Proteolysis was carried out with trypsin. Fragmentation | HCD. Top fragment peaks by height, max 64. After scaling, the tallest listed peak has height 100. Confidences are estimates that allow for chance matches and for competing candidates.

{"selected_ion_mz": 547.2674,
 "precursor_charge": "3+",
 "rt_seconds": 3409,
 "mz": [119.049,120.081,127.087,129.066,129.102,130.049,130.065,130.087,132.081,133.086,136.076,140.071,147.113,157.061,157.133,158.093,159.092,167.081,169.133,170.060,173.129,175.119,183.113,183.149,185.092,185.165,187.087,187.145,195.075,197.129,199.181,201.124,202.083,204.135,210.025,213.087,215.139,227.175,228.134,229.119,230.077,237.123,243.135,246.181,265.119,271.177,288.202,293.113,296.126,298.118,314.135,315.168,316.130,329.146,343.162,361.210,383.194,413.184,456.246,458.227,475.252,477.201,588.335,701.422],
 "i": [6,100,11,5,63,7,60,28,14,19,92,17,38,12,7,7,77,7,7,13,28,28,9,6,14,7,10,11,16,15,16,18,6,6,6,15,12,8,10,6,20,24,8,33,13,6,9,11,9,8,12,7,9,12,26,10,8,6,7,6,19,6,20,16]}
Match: ETTYEWELLNDVK, probability 0.99
Modifications: none; Monoisotopic mass: 1638.7777 Da; Error: +1.6 ppm; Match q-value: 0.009; Precursor neutral mass: 1638.780 Da; Stretches of unproven order: E1-E7
Ions assigned: 147.113 y1 | 246.181 y2 | 361.210 y3 | 475.252 y4 | 588.335 y5 | 701.422 y6 | 129.102 y1-H2O | 130.087 y1-NH3 | 458.227 y4-NH3 | 213.087 b2-H2O | 314.135 b3-H2O | 477.201 b4-H2O | 329.146 NDV internal | 343.162 LND internal | 456.246 LLND internal | 136.076 immonium Y | 159.092 immonium W